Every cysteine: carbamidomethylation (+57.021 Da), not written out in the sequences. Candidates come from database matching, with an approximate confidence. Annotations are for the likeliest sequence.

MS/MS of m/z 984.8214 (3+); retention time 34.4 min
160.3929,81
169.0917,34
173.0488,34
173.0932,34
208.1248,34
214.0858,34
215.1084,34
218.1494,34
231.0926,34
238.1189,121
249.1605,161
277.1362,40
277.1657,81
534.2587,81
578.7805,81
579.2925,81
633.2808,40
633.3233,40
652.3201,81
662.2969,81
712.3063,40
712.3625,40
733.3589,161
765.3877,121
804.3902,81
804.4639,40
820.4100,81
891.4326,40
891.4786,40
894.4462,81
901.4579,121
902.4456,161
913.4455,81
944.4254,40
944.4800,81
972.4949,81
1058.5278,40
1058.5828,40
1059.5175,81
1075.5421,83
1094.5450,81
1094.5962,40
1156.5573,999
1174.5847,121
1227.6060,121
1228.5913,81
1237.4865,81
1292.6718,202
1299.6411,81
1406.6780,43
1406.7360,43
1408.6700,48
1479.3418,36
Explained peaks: 218.1494 -> y2 | 534.2587 -> y5 | 733.3589 -> y8 | 804.3902 -> y9 | 901.4579 -> y10 | 972.4949 -> y11 | 1059.5175 -> y12 | 1156.5573 -> y13 | 578.7805 -> y13^2 | 1227.6060 -> y14 | 1406.6780 -> b13 | 215.1084 -> y4-18^2 | 633.2808 -> b6-18 | 1075.5421 -> b10-18 | 1174.5847 -> b11-18 | 249.1605 -> a2 | 173.0932 -> int. TA
Proposed peptide: YLESTGIETVVVDFTAAPSAPAAGASNDAK
Confidence: highly likely, 90%
Modifications: none; Elemental formula: C129H202N32O47; Error: +0.8 ppm; Intensity explained: 50%; Backbone bonds with an ion: 10 of 29; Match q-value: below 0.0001; Precursor neutral mass: 2951.442 Da; Stretches of unproven order: Y1-D13, F14-A16, A23-A25, S26-D28, A29-K30

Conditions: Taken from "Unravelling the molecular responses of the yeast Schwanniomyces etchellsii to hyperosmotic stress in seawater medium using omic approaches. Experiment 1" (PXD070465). Cells lysed, protein cleaned on 1D SDS-PAGE gel, trypsin digestion; nanoLC C18, 45 min gradient, TripleTOF 6600plus in SWATH mode, spectral library from gel slices. Sample details: organism: Schwanniomyces etchellsii; strain: CECT 11406; material: yeast cells. The enzyme used for digestion was trypsin. The data come from TripleTOF 6600+.